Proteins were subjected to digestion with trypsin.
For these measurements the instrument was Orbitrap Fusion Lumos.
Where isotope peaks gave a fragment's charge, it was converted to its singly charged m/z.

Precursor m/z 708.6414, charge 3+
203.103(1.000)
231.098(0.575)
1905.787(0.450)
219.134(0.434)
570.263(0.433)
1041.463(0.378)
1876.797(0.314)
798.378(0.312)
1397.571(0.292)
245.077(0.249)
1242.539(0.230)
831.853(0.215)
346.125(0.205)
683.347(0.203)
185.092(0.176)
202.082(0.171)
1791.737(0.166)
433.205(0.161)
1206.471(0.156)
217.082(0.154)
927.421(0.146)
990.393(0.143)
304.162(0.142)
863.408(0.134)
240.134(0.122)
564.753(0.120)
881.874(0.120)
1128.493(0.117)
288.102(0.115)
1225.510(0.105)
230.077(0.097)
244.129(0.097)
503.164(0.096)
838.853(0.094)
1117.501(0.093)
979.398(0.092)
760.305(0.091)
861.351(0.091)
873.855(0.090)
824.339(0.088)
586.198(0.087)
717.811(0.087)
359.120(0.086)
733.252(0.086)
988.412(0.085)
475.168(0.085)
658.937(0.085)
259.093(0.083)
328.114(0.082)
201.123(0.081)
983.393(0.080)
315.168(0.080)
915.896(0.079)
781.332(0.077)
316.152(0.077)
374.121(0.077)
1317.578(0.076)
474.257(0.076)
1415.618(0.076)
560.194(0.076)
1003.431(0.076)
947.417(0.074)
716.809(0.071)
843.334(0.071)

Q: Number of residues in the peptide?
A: A total of 18 residues.

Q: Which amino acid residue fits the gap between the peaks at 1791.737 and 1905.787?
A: The peaks are 114.050 apart, matching asparagine (N) with residue mass 114.043.

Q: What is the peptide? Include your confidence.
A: TEDEEEKETDKVNDENSI
Probability correct: 99%

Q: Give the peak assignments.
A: y2 = 219.134, y16^2 = 947.417, b2 = 231.098, b3 = 346.125, b4 = 475.168, b6 = 733.252, b7 = 861.351, b8 = 990.393, b10 = 1206.471, b14^2 = 831.853, b15 = 1791.737, b16 = 1905.787, y2-H2O = 201.123, y3-H2O = 315.168, y3-NH3 = 316.152, y10-NH3 = 1117.501, y16-NH3 = 1876.797, y17-NH3^2 = 1003.431, b3-H2O = 328.114, b5-H2O = 586.198, b7-H2O = 843.334, b12-H2O = 1415.618, a2 = 203.103, internal-NS = 202.082, internal-TD = 217.082, internal-ND = 230.077, internal-DK = 244.129, internal-ED = 245.077, internal-EE = 259.093, internal-NDE = 359.120, internal-EDE = 374.121, internal-EDEE = 503.164

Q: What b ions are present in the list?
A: b2, b3, b4, b6, b7, b8, b10, b14, b15 and b16.

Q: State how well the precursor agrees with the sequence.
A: -0.1 ppm, based on a calculated m/z of 708.6415.

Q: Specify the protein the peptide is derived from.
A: Protein MLP1 (MLP1, Q02455), residues 1858 to 1875.

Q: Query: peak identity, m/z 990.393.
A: At m/z 990.393 the ion is b8, which denotes the first 8 residues (TEDEEEKE), charge 1+.